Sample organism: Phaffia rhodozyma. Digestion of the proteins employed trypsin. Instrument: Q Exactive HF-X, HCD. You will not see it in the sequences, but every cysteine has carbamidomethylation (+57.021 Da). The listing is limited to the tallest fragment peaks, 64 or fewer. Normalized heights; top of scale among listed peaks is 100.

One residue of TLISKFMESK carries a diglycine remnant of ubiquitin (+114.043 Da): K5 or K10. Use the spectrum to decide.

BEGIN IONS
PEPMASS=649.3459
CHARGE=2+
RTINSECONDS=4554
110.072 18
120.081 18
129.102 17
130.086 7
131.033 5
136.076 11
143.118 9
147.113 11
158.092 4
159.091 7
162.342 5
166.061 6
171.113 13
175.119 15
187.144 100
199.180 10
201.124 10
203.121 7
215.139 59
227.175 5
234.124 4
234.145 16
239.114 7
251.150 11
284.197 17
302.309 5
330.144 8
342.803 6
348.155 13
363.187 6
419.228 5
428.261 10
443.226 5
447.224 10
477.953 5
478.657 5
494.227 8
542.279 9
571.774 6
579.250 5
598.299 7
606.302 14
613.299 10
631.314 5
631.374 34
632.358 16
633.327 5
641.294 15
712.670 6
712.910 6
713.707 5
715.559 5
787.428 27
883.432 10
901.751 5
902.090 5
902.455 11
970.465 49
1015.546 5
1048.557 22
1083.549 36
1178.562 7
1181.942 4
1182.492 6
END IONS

The observation of y1 at 147.113, y2 at 234.145 and y5 at 641.294 is consistent with K5 and inconsistent with K10. The modification is placed on K5, which gives TLISK(gg)FMESK.

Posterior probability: 0.99
Fragment assignments: Imm-F 120.081 | y1-H2O 129.102 | y1-NH3 130.086 | y1 147.113 | a2 187.144 | int(LI-CO) 199.180 | int(IS) 201.124 | b2 215.139 | int(LI) 227.175 | y2 234.145 | y3 363.187 | y4 494.227 | y8^2 542.279 | y5 641.294 | b6-NH3 787.428 | y6 883.432 | y7 970.465 | y8 1083.549